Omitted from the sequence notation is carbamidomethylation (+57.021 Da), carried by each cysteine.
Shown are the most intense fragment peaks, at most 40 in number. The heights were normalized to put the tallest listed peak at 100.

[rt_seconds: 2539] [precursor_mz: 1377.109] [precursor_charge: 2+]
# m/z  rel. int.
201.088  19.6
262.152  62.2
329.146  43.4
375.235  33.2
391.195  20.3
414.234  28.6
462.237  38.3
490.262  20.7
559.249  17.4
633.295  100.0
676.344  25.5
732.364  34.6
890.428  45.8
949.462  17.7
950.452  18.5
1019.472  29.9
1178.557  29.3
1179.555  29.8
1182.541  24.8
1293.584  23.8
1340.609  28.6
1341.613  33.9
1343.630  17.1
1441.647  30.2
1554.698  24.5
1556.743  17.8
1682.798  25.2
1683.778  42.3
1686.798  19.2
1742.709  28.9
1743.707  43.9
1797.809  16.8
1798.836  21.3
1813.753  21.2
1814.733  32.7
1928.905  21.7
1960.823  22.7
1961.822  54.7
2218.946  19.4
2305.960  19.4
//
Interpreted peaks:
y2: 262.152
y15 13C: 1743.707
y3: 375.235
y10 13C: 1179.555
y10: 1178.557
y15: 1742.709
y5: 676.344
y11: 1293.584
y17: 1960.823
y16: 1813.753
y4: 490.262
y7: 949.462
Possible sequences: {"FGMISSGIFASCSDDGTACIWDISR": 0.90}
Modifications: only the fixed ones
Formula: C117H177N31O40S3
Theoretical neutral mass: 2752.1931 Da
Backbone bonds with an ion: 10 of 24
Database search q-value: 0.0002
Neutral mass: 2752.203 Da

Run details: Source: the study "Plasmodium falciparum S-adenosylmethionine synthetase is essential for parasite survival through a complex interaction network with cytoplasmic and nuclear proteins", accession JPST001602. The study characterises S-adenosylmethionine synthetase (PfSAMS) of Plasmodium falciparum with a conditional knockdown and proximity-dependent biotin identification (BioID). Parasite lines expressing PfSAMS fused to GFP-BirA were biotin-labelled, and biotinylated proteins from schizonts or gametocytes were enriched on streptavidin and compared with controls to define the PfSAMS interaction network. Conditions of this sample: organism: Plasmodium falciparum; strain: NF54; extract: streptavidin pull-down of biotinylated proteins; method: nanoLC-MS/MS Orbitrap Exploris 480 DDA positive mode. Proteolysis was carried out with trypsin. Precursors were fragmented using HCD.